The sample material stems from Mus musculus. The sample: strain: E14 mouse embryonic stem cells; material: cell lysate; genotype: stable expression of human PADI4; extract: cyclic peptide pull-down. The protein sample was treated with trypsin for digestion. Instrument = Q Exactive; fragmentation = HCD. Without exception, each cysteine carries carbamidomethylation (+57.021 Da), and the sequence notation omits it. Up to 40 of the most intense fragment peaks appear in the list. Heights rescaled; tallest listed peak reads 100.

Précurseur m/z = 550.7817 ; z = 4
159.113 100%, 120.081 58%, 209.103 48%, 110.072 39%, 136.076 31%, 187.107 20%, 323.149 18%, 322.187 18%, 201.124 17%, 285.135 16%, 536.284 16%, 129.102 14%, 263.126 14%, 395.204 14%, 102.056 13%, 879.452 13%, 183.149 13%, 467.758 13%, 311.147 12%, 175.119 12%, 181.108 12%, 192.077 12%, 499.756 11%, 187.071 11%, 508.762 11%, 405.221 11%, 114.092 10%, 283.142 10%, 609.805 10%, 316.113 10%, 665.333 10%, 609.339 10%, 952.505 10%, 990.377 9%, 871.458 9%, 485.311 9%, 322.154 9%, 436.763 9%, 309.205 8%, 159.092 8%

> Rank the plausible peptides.
SVAHITEADLFHTIETLM[Oxidation]R
ID confidence: secure

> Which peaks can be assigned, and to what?
102.06 immonium E | 110.07 immonium H | 120.08 immonium F | 159.11 a2 | 175.12 y1 | 181.11 int(AH-CO) | 187.07 int(AD) | 187.11 b2 | 209.10 int(AH) | 285.14 int(FH) | 316.11 int(EAD) | 322.15 y2 | 322.19 int(AHI) | 395.20 b4 | 499.76 y8-H2O 2+ | 508.76 y8 2+ | 536.28 y4 | 609.34 b6 | 665.33 y5 | 879.45 y7

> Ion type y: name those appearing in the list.
y1, y2, y4, y5, y7 and y8.

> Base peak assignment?
Ion a2 is the peak at m/z 159.113: the first 2 residues (SV), charge 1+, minus CO.

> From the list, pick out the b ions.
b2, b4 and b6.